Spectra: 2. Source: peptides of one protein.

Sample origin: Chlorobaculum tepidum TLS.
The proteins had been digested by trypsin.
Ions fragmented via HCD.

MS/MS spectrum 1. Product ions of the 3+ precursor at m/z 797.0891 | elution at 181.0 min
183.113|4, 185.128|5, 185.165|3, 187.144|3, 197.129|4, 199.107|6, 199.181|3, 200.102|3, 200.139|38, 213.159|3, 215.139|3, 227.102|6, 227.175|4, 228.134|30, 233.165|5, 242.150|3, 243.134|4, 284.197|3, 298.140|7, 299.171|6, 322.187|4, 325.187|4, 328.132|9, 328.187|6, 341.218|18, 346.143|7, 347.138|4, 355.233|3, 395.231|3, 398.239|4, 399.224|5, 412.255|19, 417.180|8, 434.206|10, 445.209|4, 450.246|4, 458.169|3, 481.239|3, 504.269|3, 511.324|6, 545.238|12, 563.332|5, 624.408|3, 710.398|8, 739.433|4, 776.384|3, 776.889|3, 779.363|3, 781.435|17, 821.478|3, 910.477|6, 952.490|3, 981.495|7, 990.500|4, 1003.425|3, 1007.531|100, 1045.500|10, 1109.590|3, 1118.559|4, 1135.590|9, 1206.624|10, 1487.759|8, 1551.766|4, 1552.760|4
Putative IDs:
#1 NILAVLDVPTM[Oxidation]AQPEAFIQFR (confidence 99%)
Peaks accounted for:
322.187 → y2 +FR
450.246 → y3 +Q
563.332 → y4 +I
710.398 → y5 +F
781.435 → y6 +A
910.477 → y7 +E
1007.531 → y8 +P
504.269 → y8^2
1135.590 → y9 +Q
1206.624 → y10 +A
1551.766 → y13 +PTM[Oxidation]
776.384 → y13^2
228.134 → b2 +NI
341.218 → b3 +L
412.255 → b4 +A
511.324 → b5 +V
624.408 → b6 +L
739.433 → b7 +D
990.500 → y8-NH3
1118.559 → y9-NH3
1487.759 → y13-CH4SO
395.231 → b4-NH3
821.478 → b8-NH3
200.139 → a2
185.128 → internal-LA
185.165 → internal-VL-CO
197.129 → internal-VP
199.107 → internal-PT
199.181 → internal-IL-CO
200.102 → internal-AQ
213.159 → internal-VL
227.102 → internal-PE
227.175 → internal-IL
242.150 → internal-IQ
284.197 → internal-LAV
298.140 → internal-PEA
328.132 → internal-PTM[Oxidation]-H2O
328.187 → internal-VLD
346.143 → internal-PTM[Oxidation]
347.138 → internal-M[Oxidation]AQ
399.224 → internal-AVLD
417.180 → internal-PTM[Oxidation]A
445.209 → internal-VPTM[Oxidation]
545.238 → internal-PTM[Oxidation]AQ
776.889 → y13^2 isotope
1552.760 → y13 isotope

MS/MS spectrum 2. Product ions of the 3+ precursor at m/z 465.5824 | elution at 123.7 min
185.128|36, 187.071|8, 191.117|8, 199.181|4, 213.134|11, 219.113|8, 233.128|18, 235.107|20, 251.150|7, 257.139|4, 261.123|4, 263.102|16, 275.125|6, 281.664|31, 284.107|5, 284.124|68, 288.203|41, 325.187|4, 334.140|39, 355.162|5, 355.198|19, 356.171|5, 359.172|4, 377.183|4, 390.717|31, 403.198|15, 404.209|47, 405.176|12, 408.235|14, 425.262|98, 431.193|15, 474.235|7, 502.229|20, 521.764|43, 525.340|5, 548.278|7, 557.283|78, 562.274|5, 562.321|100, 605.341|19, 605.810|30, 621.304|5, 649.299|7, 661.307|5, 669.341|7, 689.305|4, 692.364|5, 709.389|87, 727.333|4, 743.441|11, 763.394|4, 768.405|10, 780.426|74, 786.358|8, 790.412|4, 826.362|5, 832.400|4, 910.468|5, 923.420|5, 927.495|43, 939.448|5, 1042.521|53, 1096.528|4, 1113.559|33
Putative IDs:
#1 LAPADFAFHHLR (confidence 99%)
Peaks accounted for:
288.203 → y2 +LR
425.262 → y3 +H
213.134 → y3^2
562.321 → y4 +H
281.664 → y4^2
709.389 → y5 +F
355.198 → y5^2
780.426 → y6 +A
390.717 → y6^2
927.495 → y7 +F
1042.521 → y8 +D
521.764 → y8^2
1113.559 → y9 +A
557.283 → y9^2
605.810 → y10^2 +P
404.209 → y10^3
185.128 → b2 +LA
408.235 → y3-NH3
692.364 → y5-NH3
763.394 → y6-NH3
910.468 → y7-NH3
1096.528 → y9-NH3
548.278 → y9-H2O^2
187.071 → internal-AD
191.117 → internal-FA-CO
219.113 → internal-FA
235.107 → internal-DF-CO
251.150 → internal-HL
263.102 → internal-DF
275.125 → internal-HH
284.124 → internal-PAD
334.140 → internal-ADF
355.162 → internal-APAD
356.171 → internal-AFH
405.176 → internal-ADFA
431.193 → internal-PADF
502.229 → internal-PADFA
649.299 → internal-PADFAF

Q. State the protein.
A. NADPH-dependent FMN reductase-like domain-containing protein (CT1462, Q8KCF9).

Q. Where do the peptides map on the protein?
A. LAPADFAFHHLR (29-40), NILAVLDVPTMAQPEAFIQFR (129-149).

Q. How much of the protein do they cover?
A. The coverage comes to 33 of 187 residues, or 18%.